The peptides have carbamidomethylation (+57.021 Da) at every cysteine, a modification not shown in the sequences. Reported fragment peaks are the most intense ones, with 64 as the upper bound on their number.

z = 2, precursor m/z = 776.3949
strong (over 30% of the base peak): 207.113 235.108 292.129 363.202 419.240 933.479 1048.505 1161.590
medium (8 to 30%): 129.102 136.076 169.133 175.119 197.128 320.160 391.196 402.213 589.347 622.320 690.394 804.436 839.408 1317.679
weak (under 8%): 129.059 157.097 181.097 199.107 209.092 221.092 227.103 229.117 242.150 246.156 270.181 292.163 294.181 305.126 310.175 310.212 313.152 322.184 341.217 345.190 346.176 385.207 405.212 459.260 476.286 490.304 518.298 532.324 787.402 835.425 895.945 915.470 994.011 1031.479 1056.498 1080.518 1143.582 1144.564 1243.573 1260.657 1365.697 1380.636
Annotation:
419.240,y_3
1161.590,y_10
292.129,b_3
1048.505,y_9
207.113,a_2
363.202,a_4
235.108,b_2
933.479,y_8
136.076,Y immonium
1317.679,y_12
804.436,y_7
129.102,int(GV-28)
391.196,b_4
589.347,y_5
622.320,y_11-17^2
690.394,y_6
175.119,y_1
402.213,y_3-17
320.160,int(YGV)
270.181,int(GVL)
157.097,int(GV)
221.092,int(YG)
532.324,y_4
1260.657,y_11
915.470,y_8-18
1031.479,y_9-17
1144.564,y_10-17
229.117,int(LD)
1143.582,y_10-18
322.184,y_2
787.402,y_7-17
385.207,int(GVLD)
Ranking:
1) AYGVLDENTGIPFR (prob. 99%)
Elemental formula: C70H106N18O22; Precursor error: +1.5 ppm; Taxon: Psylliodes chrysocephalus; Measured neutral mass: 1550.775 Da; Order not fixed by the main ion series: A1-Y2

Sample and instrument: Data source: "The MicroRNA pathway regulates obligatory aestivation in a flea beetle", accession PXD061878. Organism of origin: Psylliodes chrysocephalus. Recorded for this sample: material: whole body, adult females (pool of 4). Cleaved with trypsin. The peptide ions were fragmented by HCD; the mass spectrometer was Q Exactive.